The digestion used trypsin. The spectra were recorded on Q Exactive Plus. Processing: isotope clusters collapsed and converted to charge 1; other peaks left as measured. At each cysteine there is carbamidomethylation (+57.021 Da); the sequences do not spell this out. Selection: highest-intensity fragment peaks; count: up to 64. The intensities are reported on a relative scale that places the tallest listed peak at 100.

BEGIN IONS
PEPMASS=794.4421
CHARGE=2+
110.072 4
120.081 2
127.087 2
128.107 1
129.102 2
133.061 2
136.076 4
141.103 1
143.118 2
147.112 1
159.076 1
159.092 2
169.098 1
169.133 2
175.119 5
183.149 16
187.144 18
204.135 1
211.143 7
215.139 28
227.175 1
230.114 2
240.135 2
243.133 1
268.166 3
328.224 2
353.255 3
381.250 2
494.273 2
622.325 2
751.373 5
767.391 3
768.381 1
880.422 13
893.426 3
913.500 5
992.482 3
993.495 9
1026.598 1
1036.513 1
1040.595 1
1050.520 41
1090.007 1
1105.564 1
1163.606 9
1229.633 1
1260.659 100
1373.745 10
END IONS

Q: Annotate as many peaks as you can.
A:
immonium Y	136.076
y1	175.119
LP-CO internal	183.149
a2	187.144
LP internal	211.143
b2	215.139
LL internal	227.175
LE internal	243.133
PIG internal	268.166
b3	328.224
LPIG internal	381.250
y4	494.273
y5	622.325
y6	751.373
y7	880.422
y8	993.495
y9	1050.520
y10	1163.606
y11	1260.659
y12	1373.745

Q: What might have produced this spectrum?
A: TLLPIGLEEQYGVR
Match confidence: very high

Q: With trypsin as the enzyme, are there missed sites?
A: None were missed.